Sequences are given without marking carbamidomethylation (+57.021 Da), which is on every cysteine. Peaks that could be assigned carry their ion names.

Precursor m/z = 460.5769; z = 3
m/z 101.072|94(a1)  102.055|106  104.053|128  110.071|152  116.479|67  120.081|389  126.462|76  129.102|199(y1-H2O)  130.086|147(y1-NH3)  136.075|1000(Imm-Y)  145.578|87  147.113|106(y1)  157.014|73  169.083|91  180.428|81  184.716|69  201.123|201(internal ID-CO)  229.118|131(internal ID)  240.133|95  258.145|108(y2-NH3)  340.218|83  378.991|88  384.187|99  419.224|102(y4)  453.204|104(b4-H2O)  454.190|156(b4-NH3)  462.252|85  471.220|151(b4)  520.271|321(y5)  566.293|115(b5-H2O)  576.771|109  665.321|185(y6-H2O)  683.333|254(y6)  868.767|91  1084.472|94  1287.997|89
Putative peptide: QNIDILYTGSQK
Estimated probability: 90%
PTMs: none
Bonds covered: 5 of 11
Protein: Alanine--glyoxylate aminotransferase (AGXT, A0A671UVS9)
Protein positions: 294-305
Observed mass: 1378.709 Da
Order taken from the database: Q1-D4, G9-Q11

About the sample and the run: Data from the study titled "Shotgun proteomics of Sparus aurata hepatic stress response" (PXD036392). Sampled organism(s): Sparus aurata. Sample conditions: material: liver; trial: overcrowding; time: 54 days. Digestion protease: trypsin. Spectrometer: Q Exactive.